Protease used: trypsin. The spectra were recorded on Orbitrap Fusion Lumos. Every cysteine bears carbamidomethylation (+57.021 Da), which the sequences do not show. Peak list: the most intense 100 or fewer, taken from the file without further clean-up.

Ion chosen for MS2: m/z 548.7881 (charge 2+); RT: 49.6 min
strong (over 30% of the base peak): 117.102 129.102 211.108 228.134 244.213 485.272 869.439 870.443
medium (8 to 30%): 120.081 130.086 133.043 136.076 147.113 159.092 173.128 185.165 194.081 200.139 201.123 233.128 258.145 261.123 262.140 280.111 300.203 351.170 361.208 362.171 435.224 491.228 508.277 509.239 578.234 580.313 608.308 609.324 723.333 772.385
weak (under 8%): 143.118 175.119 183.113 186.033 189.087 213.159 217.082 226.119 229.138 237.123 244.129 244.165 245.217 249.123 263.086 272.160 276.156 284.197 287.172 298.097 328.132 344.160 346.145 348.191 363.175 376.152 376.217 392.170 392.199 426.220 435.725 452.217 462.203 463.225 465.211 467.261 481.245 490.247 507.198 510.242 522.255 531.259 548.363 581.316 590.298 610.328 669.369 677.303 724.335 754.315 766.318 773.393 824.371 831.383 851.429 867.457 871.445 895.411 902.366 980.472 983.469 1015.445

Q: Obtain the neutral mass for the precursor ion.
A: By the relation M = (m/z − 1.00728) × 2, M is 1095.562 Da.

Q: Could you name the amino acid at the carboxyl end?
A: The residue is lysine (K).

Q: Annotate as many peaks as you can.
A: 147.113 -> y1; 262.140 -> y2; 361.208 -> y3; 508.277 -> y4; 609.324 -> y5; 772.385 -> y6; 869.439 -> y7; 435.224 -> y7^2+; 228.134 -> b2; 129.102 -> y1-18; 130.086 -> y1-17; 244.129 -> y2-18; 851.429 -> y7-18; 426.220 -> y7-18^2+; 980.472 -> y8-17; 490.247 -> y8-18^2+; 211.108 -> b2-17; 200.139 -> a2; 344.160 -> int(PYT-18); 348.191 -> int(TFV); 362.171 -> int(PYT); 509.239 -> int(PYTF); 608.308 -> int(PYTFV); 723.333 -> int(PYTFVD); 120.081 -> imm(F); 136.076 -> imm(Y); 229.138 -> b2 M+1; 363.175 -> int(PYT) M+1; 435.725 -> y7^2+ M+1; 510.242 -> int(PYTF) M+1; 610.328 -> y5 M+1; 724.335 -> int(PYTFVD) M+1; 773.393 -> y6 M+1; 870.443 -> y7 M+1; 871.445 -> y7 M+2

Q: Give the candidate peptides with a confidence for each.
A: VQPYTFVDK
Match probability: 0.99
Competing matches: n/a

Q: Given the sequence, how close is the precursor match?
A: theoretical_mz=548.7873; error=+1.4 ppm.